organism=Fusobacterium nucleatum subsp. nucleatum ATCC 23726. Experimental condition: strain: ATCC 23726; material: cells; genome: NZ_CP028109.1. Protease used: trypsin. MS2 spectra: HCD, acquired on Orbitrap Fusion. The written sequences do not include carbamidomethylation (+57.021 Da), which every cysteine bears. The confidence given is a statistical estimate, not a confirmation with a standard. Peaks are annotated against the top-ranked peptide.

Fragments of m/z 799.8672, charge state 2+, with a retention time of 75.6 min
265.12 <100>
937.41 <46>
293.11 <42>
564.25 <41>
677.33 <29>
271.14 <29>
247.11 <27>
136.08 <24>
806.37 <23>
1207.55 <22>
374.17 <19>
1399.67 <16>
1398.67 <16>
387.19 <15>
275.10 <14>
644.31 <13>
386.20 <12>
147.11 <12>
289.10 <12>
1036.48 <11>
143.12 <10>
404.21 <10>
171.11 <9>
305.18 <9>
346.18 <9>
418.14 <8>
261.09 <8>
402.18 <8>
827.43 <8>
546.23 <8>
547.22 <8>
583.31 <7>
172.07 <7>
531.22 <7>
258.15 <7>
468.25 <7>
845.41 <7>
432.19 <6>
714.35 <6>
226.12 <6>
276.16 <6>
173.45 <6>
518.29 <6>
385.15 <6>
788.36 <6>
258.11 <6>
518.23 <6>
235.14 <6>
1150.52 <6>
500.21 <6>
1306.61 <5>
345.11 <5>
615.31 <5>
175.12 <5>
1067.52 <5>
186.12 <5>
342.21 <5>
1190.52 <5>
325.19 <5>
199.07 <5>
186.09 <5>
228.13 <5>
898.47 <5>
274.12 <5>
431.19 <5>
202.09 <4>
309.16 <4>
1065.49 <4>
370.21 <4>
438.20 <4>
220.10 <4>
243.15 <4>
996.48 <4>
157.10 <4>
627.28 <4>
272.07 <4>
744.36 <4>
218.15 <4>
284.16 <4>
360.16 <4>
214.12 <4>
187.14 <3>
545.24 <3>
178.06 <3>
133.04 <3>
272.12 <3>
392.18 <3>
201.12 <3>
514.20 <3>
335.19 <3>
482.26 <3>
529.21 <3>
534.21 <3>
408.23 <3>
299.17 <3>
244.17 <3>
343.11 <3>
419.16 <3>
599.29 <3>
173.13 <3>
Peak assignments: 147.11 y1 +K; 276.16 y2 +E; 404.21 y3 +Q; 564.25 y4 +C; 677.33 y5 +L; 806.37 y6 +E; 937.41 y7 +M; 1036.48 y8 +V; 1150.52 y9 +N; 1207.55 y10 +G; 1306.61 y11 +V; 293.11 b2 +EY; 392.18 b3 +V; 258.15 y2-H2O; 386.20 y3-H2O; 387.19 y3-NH3; 547.22 y4-NH3; 788.36 y6-H2O; 1190.52 y10-NH3; 275.10 b2-H2O; 374.17 b3-H2O; 431.19 b4-H2O; 545.24 b5-H2O; 546.23 b5-NH3; 644.31 b6-H2O; 265.12 a2; 157.10 internal VG; 172.07 internal GN; 186.12 internal NV-CO; 214.12 internal NV; 258.11 internal QE; 261.09 internal ME; 271.14 internal VGN; 274.12 internal LC; 289.10 internal CQ; 360.16 internal VME; 370.21 internal VGNV; 402.18 internal LCQ; 418.14 internal CQE; 531.22 internal ELCQ; 534.21 internal MELC; 133.04 Imm-C(cam); 136.08 Imm-Y
Best candidate: EYVGNVMELCQEK 99%
Modified residues: only the fixed ones | Elemental formula: C67H107N17O24S2 | Calculated monoisotopic mass: 1597.7116 Da | Matched intensity: 66% | Backbone bonds with an ion: 11 of 12 | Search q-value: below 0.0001 | Protein match: Elongation factor 4 (lepA, Q8RFD1) | Position in protein: 420-432 | Species: Fusobacterium nucleatum | Precursor neutral mass: 1597.720 Da | Order taken from the database: E1-Y2